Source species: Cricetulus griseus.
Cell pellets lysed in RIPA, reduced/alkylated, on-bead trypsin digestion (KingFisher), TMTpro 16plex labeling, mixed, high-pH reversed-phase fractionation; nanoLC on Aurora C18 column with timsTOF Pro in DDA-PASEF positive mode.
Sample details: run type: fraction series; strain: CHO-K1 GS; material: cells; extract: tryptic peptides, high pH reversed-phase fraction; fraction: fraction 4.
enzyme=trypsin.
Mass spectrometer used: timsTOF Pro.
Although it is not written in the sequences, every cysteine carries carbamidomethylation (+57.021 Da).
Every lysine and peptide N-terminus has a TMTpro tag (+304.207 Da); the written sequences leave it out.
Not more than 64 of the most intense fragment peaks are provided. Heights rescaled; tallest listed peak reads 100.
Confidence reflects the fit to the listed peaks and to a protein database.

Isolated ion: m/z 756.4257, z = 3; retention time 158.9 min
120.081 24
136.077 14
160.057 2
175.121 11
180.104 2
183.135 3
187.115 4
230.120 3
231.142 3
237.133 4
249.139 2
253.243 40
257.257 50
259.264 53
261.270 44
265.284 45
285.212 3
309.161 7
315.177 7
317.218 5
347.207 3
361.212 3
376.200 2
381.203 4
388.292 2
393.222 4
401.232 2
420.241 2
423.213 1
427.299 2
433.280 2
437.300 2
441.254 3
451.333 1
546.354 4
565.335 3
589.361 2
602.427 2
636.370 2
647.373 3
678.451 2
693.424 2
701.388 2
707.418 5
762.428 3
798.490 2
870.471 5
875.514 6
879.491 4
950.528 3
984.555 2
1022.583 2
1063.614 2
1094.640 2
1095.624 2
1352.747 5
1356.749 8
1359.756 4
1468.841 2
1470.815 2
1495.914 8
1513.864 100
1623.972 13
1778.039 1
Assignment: M(+15.99)LAAYLYEVSQLKN
Confidence: 0.90
Alternatives: none found
Theoretical neutral mass: 2266.2528 Da | Explained intensity: 6% | Bonds covered: 5 of 13 | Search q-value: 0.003 | Protein: Cytosolic non-specific dipeptidase (Cndp2, G3I692) | Position in protein: 462-475 | Protein's organism: Cricetulus griseus | Residues the ladder does not order: M1-L2, L6-Q11, L12-N14
Peak identities: {"imm(Y)": 136.077, "b2": 565.335, "b3": 636.370, "y3": 678.451, "b4": 707.418, "b5": 870.471, "y5-H2O": 875.514}